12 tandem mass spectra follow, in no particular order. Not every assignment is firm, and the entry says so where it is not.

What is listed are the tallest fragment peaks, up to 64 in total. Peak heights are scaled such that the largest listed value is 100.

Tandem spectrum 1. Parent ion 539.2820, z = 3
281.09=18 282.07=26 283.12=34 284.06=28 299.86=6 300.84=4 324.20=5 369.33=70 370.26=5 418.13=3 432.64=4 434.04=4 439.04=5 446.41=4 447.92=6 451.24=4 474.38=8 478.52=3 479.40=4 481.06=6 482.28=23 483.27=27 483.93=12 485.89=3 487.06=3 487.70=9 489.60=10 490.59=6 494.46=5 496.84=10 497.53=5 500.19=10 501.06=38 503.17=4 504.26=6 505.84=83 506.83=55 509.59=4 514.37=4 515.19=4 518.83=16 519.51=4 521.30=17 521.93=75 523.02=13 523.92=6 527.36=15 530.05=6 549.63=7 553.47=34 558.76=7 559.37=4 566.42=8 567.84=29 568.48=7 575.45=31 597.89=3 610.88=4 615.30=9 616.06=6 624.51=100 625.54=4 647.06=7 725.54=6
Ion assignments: 369.33 y3 | 482.28 y4 | 553.47 y5 | 624.51 y6 | 725.54 y7 | 324.20 b2 | 496.84 b9++ | 567.84 b11++ | 447.92 b9-H3PO4++ | 483.27 b10-H3PO4++ | 518.83 b11-H3PO4++ | 575.45 b12-H3PO4++ | 521.30 a4 | 487.70 y14+++ or b9-H2O++ | 370.26 y3 isotope | 625.54 y6 isotope
Match: RS(ph)PKPSSATAALPPR (prob. 75%); alternatively RSPKPSS(ph)ATAALPPR (prob. 10%); alternatively RSPKPS(ph)SATAALPPR (prob. 10%)
From protein: Cyclin-dependent kinase-like protein (At1g12330, Q9LNB2)

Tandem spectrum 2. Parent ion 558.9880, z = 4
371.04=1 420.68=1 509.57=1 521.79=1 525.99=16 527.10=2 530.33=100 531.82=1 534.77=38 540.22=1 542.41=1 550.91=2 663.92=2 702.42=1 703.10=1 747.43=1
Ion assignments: 525.99 y13-NH3+++ or y13-H2O+++ | 534.77 parent-H3PO4++++
Match: KLDHFVC(cam)AEC(cam)SS(ph)DDDVKK (prob. 45%); alternatively KLDHFVC(cam)AEC(cam)S(ph)SDDDVKK (prob. 45%)

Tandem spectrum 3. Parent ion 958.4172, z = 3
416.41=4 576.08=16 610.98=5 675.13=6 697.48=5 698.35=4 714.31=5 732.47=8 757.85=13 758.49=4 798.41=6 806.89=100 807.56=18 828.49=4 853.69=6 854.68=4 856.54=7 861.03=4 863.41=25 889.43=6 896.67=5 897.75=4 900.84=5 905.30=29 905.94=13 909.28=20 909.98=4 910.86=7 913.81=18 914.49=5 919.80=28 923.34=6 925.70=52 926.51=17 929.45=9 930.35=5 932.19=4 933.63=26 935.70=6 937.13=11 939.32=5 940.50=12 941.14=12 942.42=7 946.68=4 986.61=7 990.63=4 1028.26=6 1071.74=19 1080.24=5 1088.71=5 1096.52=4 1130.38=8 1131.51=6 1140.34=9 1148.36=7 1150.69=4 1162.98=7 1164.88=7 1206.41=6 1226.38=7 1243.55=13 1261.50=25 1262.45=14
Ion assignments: 416.41 y4 | 939.32 y8 | 1150.69 y10 | 576.08 y10++ | 806.89 y14++ | 863.41 y15++ | 1071.74 y20++ | 732.47 b6 | 1148.36 b11 | 1261.50 b12 | 910.86 b17++ | 757.85 y14-H3PO4++ | 929.45 b8-H2O | 1243.55 b12-H2O | 925.70 parent-H3PO4+++ | 1262.45 b12 isotope
Match: NSQDTWSQGGSLPS(ph)PTPNQITT(ph)PTAK (prob. 70%); alternatively NSQDTWSQGGSLPS(ph)PTPNQITTPT(ph)AK (prob. 10%); alternatively NSQDTWSQGGSLPSPT(ph)PNQITT(ph)PTAK (prob. 10%); alternatively NSQDTWSQGGSLPS(ph)PTPNQIT(ph)TPTAK (prob. 5%)

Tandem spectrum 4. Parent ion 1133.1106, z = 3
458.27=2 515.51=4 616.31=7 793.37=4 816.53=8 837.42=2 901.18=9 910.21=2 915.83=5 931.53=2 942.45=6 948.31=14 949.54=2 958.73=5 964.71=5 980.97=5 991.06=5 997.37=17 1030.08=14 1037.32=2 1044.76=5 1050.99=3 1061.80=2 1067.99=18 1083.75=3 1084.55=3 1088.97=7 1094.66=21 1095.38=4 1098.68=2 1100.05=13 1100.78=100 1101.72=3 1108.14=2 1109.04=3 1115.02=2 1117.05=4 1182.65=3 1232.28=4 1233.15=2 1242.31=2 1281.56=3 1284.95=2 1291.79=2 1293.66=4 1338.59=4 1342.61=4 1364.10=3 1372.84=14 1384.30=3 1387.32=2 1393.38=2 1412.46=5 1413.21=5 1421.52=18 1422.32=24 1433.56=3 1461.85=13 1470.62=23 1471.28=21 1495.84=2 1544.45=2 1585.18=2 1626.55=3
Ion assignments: 515.51 y5 | 616.31 y6 | 816.53 y8 | 931.53 y9 | 793.37 y14++ | 901.18 y16++ | 1422.32 y25++ | 1470.62 y26++ | 1030.08 y27+++ | 458.27 b3 | 837.42 b6 | 1117.05 y21-H3PO4++ | 1232.28 y23-H3PO4++ | 1421.52 y26-H3PO4++ | 1461.85 y26-H2O++ | 997.37 y27-H3PO4+++ | 1084.55 b9-H3PO4 | 1242.31 b21-H3PO4++ | 1342.61 b23-H3PO4++ | 1100.78 parent-H3PO4+++
Match: YFFPS(ph)DTEDQGDDSKTQEES(ph)DAETPTGLK (prob. 70%); alternatively YFFPS(ph)DTEDQGDDS(ph)KTQEESDAETPTGLK (prob. 10%); alternatively YFFPS(ph)DTEDQGDDSKT(ph)QEESDAETPTGLK (prob. 10%); alternatively YFFPSDT(ph)EDQGDDSKTQEES(ph)DAETPTGLK (prob. 5%)

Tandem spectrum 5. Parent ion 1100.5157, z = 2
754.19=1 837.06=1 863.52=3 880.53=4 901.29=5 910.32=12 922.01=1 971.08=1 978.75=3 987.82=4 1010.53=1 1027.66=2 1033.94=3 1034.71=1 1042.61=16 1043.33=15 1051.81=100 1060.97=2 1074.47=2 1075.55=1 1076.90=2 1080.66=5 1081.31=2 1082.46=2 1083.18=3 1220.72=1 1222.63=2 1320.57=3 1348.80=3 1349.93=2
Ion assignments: 880.53 y8 | 1348.80 y12 | 910.32 y16++ | 1320.57 b11 | 863.52 y8-NH3 | 1074.47 y10-H2O | 754.19 b7-H3PO4 | 1010.53 b9-H3PO4 | 1222.63 b11-H3PO4 | 1051.81 parent-H3PO4++ | 1349.93 y12 isotope
Match: (ac)-S(ph)ATPEEDKKPDQGAHINLK (prob. 45%); alternatively (ac)-SAT(ph)PEEDKKPDQGAHINLK (prob. 45%)
From protein: Small ubiquitin-related modifier 2 (SUMO2, Q9FLP6)

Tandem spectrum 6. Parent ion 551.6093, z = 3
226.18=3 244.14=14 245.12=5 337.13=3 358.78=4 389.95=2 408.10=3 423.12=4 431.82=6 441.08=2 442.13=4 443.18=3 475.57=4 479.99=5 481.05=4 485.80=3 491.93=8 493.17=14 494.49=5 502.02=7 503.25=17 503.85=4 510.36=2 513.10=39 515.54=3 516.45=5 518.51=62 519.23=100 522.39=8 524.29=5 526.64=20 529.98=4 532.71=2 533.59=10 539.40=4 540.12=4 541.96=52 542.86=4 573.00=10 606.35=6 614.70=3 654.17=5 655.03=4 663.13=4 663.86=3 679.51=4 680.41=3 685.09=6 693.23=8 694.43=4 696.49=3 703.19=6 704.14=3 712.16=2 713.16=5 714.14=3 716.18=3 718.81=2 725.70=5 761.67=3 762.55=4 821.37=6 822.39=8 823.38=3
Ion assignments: 606.35 y6 | 693.23 y7 | 821.37 y8 | 503.25 y10++ | 573.00 b10++ | 431.82 b8-H3PO4++ | 519.23 parent-H3PO4+++ | 694.43 y7 isotope
Match: RKPVS(ph)PSQSPTGFGK (prob. 90%)
Modifications: phosphorylation on S5
Precursor mass error: -1.4 ppm
Matched intensity: 28%
Bond coverage: 5 of 14

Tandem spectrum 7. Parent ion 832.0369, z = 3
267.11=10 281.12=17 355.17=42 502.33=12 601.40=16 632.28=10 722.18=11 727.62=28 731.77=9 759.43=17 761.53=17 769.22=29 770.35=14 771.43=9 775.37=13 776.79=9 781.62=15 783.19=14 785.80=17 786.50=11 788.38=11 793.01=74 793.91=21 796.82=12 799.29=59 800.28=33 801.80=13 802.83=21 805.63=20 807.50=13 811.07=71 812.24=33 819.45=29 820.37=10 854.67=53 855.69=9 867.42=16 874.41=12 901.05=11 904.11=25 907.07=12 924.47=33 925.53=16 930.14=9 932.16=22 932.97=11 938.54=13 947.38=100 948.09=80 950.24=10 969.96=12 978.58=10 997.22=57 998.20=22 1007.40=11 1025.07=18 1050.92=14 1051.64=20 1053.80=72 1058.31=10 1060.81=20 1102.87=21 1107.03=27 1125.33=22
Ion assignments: 632.28 y5 | 761.53 y6 | 924.47 y7 | 727.62 y11++ | 811.07 y12++ | 854.67 y13++ | 904.11 y14++ | 947.38 y15++ | 997.22 y16++ | 1053.80 y17++ | 1102.87 y18++ | 502.33 b5 | 601.40 b6 | 874.41 b9 | 785.80 b14++ | 867.42 b15++ | 932.16 b16++ | 1025.07 b17++ | 1060.81 b18++ | 1125.33 b19++ | 1051.64 b18-H2O++ | 799.29 parent-H3PO4+++ | 925.53 y7 isotope
Match: DSSVLVSVSS(ph)PM(ox)REYEWAEAR (prob. 95%)
Modifications: phosphorylation on S10 and oxidation on M12
Precursor mass error: +0.2 ppm
Matched intensity: 49%
Bond coverage: 14 of 20

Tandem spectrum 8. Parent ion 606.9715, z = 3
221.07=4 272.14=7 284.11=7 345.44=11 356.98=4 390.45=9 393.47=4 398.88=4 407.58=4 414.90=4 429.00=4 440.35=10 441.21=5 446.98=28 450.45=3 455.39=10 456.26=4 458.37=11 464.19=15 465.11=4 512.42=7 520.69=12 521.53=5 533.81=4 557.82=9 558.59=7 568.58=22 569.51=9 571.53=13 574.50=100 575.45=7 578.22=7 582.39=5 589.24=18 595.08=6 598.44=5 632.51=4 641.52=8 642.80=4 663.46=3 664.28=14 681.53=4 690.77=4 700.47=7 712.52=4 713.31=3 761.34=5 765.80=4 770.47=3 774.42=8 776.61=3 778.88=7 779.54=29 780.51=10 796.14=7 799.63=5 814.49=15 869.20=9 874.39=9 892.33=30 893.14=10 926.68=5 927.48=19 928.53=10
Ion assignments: 272.14 y2 | 440.35 y4 | 664.28 y6 | 779.54 y7 | 390.45 y7++ | 892.33 y8 | 446.98 y8++ | 796.14 y14++ | 814.49 b7 | 927.48 b8 | 464.19 b8++ | 520.69 b9++ | 589.24 y5-H2O | 761.34 y7-H2O | 455.39 b8-H2O++ | 641.52 b12-H3PO4++ | 574.50 parent-H3PO4+++ | 780.51 y7 isotope | 893.14 y8 isotope | 928.53 b8 isotope
Match: DLKLENTLLDGS(ph)PAPR (prob. 99%)
Modifications: phosphorylation on S12
Precursor mass error: +0.1 ppm
Matched intensity: 58%
Bond coverage: 7 of 15

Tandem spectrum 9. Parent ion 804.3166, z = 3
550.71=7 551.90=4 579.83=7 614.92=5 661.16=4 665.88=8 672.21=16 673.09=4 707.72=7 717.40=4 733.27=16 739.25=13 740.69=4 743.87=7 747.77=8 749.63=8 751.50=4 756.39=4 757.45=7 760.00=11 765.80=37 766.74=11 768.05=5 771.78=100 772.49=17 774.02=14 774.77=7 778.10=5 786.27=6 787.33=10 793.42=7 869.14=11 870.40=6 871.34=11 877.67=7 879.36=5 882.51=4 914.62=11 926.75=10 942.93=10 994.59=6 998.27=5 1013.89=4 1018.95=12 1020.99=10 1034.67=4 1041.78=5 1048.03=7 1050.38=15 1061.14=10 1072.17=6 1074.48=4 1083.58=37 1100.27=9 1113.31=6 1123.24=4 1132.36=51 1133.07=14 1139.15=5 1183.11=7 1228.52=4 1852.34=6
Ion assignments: 869.14 y6 | 998.27 y7 | 1183.11 y9 | 1852.34 y14 | 672.21 b6 | 1100.27 b9 | 550.71 b9++ | 1228.52 b10 | 614.92 b10++ | 1132.36 b18++ | 871.34 b15-H3PO4++ | 1018.95 b17-H3PO4++ | 1083.58 b18-H3PO4++ | 771.78 parent-H3PO4+++ | 673.09 b6 isotope
Match: NVTPFIEWLQNAES(ph)ES(ph)EEE (prob. 90%)
Modifications: phosphorylation on S14 and phosphorylation on S16
Precursor mass error: -0.5 ppm
Matched intensity: 42%
Bond coverage: 7 of 18

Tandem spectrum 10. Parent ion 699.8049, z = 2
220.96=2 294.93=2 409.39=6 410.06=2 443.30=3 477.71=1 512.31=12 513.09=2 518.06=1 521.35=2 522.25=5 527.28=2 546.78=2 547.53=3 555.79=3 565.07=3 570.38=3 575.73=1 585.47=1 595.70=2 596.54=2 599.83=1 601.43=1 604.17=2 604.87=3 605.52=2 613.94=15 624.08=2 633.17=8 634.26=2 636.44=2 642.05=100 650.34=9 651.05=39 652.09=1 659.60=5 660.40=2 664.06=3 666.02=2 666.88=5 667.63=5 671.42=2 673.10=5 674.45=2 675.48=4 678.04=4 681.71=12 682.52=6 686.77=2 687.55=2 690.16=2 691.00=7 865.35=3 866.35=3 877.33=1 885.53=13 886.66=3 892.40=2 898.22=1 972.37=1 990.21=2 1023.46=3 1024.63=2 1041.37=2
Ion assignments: 409.39 y3 | 522.25 y4 | 659.60 y5 | 885.53 y7 | 443.30 y7++ | 570.38 y9++ | 613.94 y10++ | 521.35 y9-H3PO4++ | 565.07 y10-H3PO4++ | 651.05 parent-H3PO4++ | 691.00 parent-H2O++ | 660.40 y5 isotope | 886.66 y7 isotope
Match: TASSS(ph)PEHLSFR (prob. 85%); alternatively TASS(ph)SPEHLSFR (prob. 10%)
Modifications: phosphorylation on S5
Precursor mass error: -1.7 ppm
Matched intensity: 30%
Bond coverage: 6 of 11

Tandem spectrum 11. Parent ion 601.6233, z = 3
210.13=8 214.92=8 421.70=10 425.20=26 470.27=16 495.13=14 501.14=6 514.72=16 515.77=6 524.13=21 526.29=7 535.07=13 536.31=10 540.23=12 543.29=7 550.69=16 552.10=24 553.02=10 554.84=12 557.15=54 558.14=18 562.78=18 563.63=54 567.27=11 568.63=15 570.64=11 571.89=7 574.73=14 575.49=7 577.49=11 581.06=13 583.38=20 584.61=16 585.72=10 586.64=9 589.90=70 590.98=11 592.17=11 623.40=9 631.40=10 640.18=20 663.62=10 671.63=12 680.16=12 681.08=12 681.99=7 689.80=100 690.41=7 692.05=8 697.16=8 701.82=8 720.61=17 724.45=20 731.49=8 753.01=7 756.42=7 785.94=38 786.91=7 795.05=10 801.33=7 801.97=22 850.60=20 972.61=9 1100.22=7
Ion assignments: 425.20 y3 | 524.13 y4 | 623.40 y5 | 724.45 y6 | 972.61 y8 | 550.69 y9++ | 795.05 y14++ | 214.92 b2 | 540.23 b10++ | 640.18 b12++ | 689.80 b13++ | 785.94 y14-H2O++ | 631.40 b12-H2O++ | 731.49 b14-H3PO4++
Match: DVSSNTVQTFTVVT(ph)PK (prob. 90%)
Modifications: phosphorylation on T14
Precursor mass error: -1.0 ppm
Matched intensity: 30%
Bond coverage: 7 of 15

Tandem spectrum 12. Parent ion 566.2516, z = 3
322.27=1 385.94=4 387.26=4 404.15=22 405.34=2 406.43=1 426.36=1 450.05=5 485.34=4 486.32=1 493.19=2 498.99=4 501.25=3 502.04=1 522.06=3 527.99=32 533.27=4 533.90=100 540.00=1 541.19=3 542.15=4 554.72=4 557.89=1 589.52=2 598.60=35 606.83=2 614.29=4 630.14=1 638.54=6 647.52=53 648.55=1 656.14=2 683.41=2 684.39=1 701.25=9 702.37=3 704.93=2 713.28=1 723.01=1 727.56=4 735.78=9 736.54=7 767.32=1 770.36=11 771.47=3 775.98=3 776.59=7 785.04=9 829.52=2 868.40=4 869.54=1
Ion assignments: 485.34 y3 | 868.40 y6 | 647.52 y10++ | 785.04 y12++ | 404.15 b3 | 501.25 b4 | 701.25 b6 | 606.83 b10++ | 770.36 y6-H3PO4 | 735.78 y12-H3PO4++ | 598.60 y9++ or y10-H3PO4++ | 533.90 parent-H3PO4+++ | 405.34 b3 isotope | 486.32 y3 isotope | 702.37 b6 isotope | 771.47 y6-H3PO4 isotope | 869.54 y6 isotope
Match: KC(cam)DPLSKSS(ph)EYFR (prob. 55%); alternatively KC(cam)DPLSKS(ph)SEYFR (prob. 30%); alternatively KC(cam)DPLS(ph)KSSEYFR (prob. 10%)

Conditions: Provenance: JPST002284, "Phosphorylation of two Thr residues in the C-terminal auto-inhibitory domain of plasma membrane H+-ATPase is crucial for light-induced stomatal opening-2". This sample is of Arabidopsis thaliana origin. Enzymatic digestion was performed using trypsin. The mass spectrometer was LTQ Orbitrap. Fragments were measured at unit resolution, so match them within 0.5 m/z.